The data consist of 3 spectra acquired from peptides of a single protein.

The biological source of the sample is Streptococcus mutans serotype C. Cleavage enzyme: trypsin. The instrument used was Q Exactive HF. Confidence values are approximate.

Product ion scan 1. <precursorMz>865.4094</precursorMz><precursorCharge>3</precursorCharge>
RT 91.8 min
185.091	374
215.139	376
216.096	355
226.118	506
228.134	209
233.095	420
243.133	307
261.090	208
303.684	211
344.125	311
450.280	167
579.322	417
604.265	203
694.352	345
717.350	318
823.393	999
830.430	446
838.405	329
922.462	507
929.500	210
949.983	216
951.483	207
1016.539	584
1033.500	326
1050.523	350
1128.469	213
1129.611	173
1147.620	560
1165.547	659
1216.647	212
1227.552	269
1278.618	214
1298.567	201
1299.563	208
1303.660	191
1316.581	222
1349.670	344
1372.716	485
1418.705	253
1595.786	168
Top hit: EMTLNDGHTFVALDQVEDEFKR
Confidence in the match: almost certain
Identified fragments: internal TL at 215.139; internal LN at 228.134; a2+ at 233.095; b2+ at 261.090; b3-H2O+ at 344.125; y3+ at 450.280; y4+ at 579.322; y5+ at 694.352; y6+ at 823.393; y7+ at 922.462; y8-NH3+ at 1033.500; y8+ at 1050.523; b10-H2O+ at 1128.469; y9+ at 1165.547; b11-H2O+ at 1227.552; y10+ at 1278.618; b12-H2O+ at 1298.567; b12-NH3+ at 1299.563; b12+ at 1316.581; y11+ at 1349.670; y13+ at 1595.786

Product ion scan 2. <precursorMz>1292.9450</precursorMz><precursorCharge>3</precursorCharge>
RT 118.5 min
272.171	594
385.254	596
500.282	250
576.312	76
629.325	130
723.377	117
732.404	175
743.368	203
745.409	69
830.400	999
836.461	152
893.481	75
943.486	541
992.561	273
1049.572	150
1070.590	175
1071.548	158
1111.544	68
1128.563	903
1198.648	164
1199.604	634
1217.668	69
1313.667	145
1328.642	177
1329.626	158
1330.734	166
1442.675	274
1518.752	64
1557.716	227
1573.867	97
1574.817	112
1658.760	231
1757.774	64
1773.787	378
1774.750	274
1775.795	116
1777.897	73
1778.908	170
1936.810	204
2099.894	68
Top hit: LFPDIHLGVGPAIQDGFYYDTDNEAGQISNEDLPR
Confidence in the match: almost certain
Identified fragments: y2+ at 272.171; y3+ at 385.254; y4+ at 500.282; internal PDIHL at 576.312; y5+ at 629.325; b6+ at 723.377; y6+ at 743.368; y7+ at 830.400; b7+ at 836.461; b8+ at 893.481; y8+ at 943.486; b9+ at 992.561; b10+ at 1049.572; y9+ at 1071.548; y10-NH3+ at 1111.544; y10+ at 1128.563; y11+ at 1199.604; b12+ at 1217.668; y12+ at 1328.642; b13+ at 1330.734; y13+ at 1442.675; y14+ at 1557.716; b15+ at 1573.867; y15+ at 1658.760; y16+ at 1773.787; b17+ at 1777.897; y18+ at 2099.894

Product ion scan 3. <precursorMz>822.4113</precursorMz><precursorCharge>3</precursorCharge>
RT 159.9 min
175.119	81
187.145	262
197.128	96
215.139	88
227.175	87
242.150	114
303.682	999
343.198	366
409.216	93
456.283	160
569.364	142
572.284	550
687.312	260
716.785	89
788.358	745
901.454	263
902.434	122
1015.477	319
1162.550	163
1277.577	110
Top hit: TLQLIIDVYEDFNLTDYSFR
Confidence in the match: almost certain
Identified fragments: y1+ at 175.119; a2+ at 187.145; b2-H2O+ at 197.128; b2+ at 215.139; internal LI at 227.175; internal LQ at 242.150; b3+ at 343.198; y3+ at 409.216; b4+ at 456.283; b5+ at 569.364; y4+ at 572.284; y5+ at 687.312; y6+ at 788.358; y7+ at 901.454; y8+ at 1015.477; y9+ at 1162.550; y10+ at 1277.577

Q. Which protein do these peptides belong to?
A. Threonine--tRNA ligase (thrS, Q8DT12).

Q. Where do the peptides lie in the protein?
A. LFPDIHLGVGPAIQDGFYYDTDNEAGQISNEDLPR (86-120), EMTLNDGHTFVALDQVEDEFKR (380-401), TLQLIIDVYEDFNLTDYSFR (402-421).

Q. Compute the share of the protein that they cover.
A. Of the 649 residues in the protein, the peptides cover 77, or 12%.